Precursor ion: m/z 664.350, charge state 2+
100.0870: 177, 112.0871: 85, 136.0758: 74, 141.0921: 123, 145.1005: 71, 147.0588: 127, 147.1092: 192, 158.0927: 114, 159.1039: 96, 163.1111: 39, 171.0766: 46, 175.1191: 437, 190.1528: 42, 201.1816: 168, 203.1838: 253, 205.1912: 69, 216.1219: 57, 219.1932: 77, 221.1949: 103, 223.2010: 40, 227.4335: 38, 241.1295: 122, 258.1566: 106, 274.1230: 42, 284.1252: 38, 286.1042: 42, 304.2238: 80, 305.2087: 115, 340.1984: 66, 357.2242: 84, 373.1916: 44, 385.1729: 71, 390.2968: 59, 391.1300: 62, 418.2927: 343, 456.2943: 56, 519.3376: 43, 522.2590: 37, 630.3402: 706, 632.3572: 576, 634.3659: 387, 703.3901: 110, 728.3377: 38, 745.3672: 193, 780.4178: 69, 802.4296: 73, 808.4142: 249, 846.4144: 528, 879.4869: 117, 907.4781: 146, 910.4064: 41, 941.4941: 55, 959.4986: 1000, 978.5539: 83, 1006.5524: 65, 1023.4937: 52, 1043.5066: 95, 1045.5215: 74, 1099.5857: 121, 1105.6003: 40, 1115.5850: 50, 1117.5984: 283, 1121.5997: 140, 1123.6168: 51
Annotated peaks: imm(R-NH3) = 112.0871 | y1-NH3 = 158.0927 | y1 = 175.1191 | y2-CH4SO = 258.1566 | whole tag = 305.2087 | y3-CH4SO = 357.2242 | a1 = 390.2968 | b1 = 418.2927 | b2 = 519.3376 | b3 = 634.3659 | a4 = 780.4178 | b4 = 808.4142 | a5 = 879.4869 | b5 = 907.4781 | y7 = 910.4064 | a6 = 978.5539 | b6 = 1006.5524
Possible peptides:
1. [+304.2054]-LTDC[+71.0371]VVM[+15.9949]R - strong, 90%
Molecular formula: C48[13C]7H98N15[15N]O17S2; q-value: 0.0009; Precursor neutral mass: 1326.685 Da; Stretches of unproven order: none

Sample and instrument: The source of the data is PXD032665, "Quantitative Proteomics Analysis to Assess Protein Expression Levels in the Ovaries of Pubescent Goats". Sample species: Capra hircus. The peptides come from proteins digested with trypsin. Note that the instrument was Q Exactive HF.